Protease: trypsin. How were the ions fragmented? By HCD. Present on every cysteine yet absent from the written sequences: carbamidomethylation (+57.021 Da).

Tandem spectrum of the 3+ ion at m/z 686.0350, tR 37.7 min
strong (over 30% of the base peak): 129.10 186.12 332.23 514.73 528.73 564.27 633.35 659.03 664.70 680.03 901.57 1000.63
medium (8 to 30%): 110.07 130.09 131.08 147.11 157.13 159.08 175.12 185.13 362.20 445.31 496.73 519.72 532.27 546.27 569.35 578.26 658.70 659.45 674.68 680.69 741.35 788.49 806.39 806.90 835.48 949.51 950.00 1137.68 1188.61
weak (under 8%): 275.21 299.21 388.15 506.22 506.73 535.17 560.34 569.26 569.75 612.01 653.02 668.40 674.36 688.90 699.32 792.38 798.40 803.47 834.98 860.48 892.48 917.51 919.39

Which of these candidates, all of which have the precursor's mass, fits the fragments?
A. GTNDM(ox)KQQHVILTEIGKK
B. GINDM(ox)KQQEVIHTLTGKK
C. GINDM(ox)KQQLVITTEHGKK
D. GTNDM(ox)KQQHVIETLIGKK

Which one? D, GTNDM(ox)KQQHVIETLIGKK. b and y ions matched: 19 for A, 3 for B, 3 for C and 21 for D.

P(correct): 0.99
Identified fragments: 147.11: y1, 275.21: y2, 332.23: y3, 445.31: y4, 659.45: y6, 788.49: y7, 901.57: y8, 1000.63: y9, 1137.68: y10, 569.35: y10^2+, 834.98: y14^2+, 892.48: y15^2+, 949.51: y16^2+, 633.35: y16^3+, 159.08: b2, 388.15: b4, 535.17: b5, 919.39: b8, 528.73: b9^2+, 578.26: b10^2+, 699.32: b12^2+, 806.39: b14^2+, 129.10: y1-H2O, 130.09: y1-NH3, 560.34: y10-H2O^2+, 688.90: y12-NH3^2+, 917.51: y16-CH4SO^2+, 519.72: b9-H2O^2+, 569.26: b10-H2O^2+, 569.75: b10-NH3^2+, 741.35: b13-NH3^2+, 131.08: a2, 664.70: p-CH4SO^3+, 680.03: p-H2O^3+, 186.12: GK internal, 299.21: IGK internal, 110.07: imm H, 835.48: y14^2+ 13C